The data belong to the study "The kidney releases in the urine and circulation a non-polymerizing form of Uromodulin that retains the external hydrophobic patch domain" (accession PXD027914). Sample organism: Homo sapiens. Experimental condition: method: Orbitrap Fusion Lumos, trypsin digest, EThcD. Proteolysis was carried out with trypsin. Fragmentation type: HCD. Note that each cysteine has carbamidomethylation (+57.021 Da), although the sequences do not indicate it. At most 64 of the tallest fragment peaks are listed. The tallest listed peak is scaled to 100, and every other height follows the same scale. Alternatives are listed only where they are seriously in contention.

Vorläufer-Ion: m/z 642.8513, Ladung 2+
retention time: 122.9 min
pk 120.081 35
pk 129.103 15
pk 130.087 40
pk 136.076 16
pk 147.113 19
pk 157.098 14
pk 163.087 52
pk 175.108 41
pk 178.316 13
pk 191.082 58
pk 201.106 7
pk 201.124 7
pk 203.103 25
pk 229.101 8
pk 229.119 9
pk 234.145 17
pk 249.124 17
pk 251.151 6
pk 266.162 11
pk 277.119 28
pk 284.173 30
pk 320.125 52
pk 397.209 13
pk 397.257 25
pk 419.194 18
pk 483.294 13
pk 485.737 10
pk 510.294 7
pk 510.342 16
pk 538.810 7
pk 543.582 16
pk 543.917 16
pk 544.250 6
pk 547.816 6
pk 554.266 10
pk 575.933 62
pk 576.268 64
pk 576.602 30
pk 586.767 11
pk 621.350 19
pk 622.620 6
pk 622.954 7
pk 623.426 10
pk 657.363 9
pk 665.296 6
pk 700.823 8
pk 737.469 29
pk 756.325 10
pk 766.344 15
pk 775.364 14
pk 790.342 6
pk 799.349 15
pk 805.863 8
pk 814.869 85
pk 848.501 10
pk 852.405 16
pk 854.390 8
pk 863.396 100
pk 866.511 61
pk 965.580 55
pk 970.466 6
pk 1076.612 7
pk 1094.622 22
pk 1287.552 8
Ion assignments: y(1) +K at 147.113; y(2) +H at 284.173; y(3) +L at 397.257; y(4) +I at 510.342; y(5) +L at 623.426; y(6) +N at 737.469; y(7) +E at 866.511; y(8) +V at 965.580; y(8)++ at 483.294; y(9) +E at 1094.622; y(9)++ at 547.816; b(1) +(carb)-F at 191.082; b(2) +E at 320.125; b(3) +V at 419.194; b(6) +ENL at 775.364; y(1)-H2O at 129.103; y(1)-NH3 at 130.087; y(2)-H2O at 266.162; y(7)-H2O at 848.501; y(9)-H2O at 1076.612; y(9)-H2O++ at 538.810; a(1) at 163.087; internal EV-CO at 201.124; internal EV at 229.119; internal LH at 251.151; imm F at 120.081
Putative peptide: (carb)-FEVENLILHK - 90%
Mods: carbamylation on the N-terminus
Molecular formula: C59H93N15O17
Mass error: +0.5 ppm
Intensity explained: 45%
Cleavages seen: 9 of 9
Species: Homo sapiens
Order taken from the database: none